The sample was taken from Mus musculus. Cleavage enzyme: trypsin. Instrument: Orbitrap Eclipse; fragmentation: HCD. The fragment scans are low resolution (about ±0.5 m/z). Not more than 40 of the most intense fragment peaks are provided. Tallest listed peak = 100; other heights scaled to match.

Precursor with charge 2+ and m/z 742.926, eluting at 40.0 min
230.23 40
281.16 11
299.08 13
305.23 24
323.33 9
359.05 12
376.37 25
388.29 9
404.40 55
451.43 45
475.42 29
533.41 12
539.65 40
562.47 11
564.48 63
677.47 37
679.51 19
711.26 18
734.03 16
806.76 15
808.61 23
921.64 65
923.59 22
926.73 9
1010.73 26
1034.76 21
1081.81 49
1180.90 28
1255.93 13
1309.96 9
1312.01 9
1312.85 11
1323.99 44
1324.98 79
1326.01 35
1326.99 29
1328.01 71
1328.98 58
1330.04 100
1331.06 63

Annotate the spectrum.
451.43 (y1) | 564.48 (y2) | 679.51 (y3) | 808.61 (y4) | 923.59 (y5) | 1010.73 (y6) | 1081.81 (y7) | 404.40 (b1) | 475.42 (b2) | 562.47 (b3) | 677.47 (b4) | 921.64 (b6) | 1034.76 (b7) | 376.37 (a1) | 734.03 (precursor-H2O 2+)

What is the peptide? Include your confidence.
{"(tmtpro)-VASDEDLK(tmtpro)": "fairly high"}

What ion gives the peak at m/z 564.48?
Identity of m/z 564.48: y2 - the last 2 residues (LK), charge 1+.

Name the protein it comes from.
Sorting nexin-32 (Snx32, Q80ZJ7), residues 282 to 289.

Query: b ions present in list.
b1, b2, b3, b4, b6 and b7.

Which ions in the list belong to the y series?
y1, y2, y3, y4, y5, y6 and y7.